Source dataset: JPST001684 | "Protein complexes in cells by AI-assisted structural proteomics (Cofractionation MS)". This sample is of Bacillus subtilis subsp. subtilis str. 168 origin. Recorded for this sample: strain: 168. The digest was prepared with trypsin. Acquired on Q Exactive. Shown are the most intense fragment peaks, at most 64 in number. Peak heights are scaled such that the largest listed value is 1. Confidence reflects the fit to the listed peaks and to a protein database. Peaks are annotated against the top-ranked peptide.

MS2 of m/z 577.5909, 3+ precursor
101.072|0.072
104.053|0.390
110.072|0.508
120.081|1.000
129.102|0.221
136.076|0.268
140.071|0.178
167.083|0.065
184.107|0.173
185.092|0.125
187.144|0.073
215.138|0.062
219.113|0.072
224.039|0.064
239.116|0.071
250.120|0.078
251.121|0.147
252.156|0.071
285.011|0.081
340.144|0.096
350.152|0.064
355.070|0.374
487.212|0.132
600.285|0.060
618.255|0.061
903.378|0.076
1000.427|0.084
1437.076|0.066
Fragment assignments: y7 = 903.378, y8 +P = 1000.427, b3 +AHM = 340.144, b4 +F = 487.212, b5 +M = 618.255, y1-18 = 129.102, imm M = 104.053, imm H = 110.072, imm F = 120.081, imm Y = 136.076
Best hit: AHMFMLPDYDSFEK
Probability correct: 90%
Formula: C79H111N17O23S2
Calculated mass: 1729.7480 Da
Mass error: +1.6 ppm
Organism: Bacillus subtilis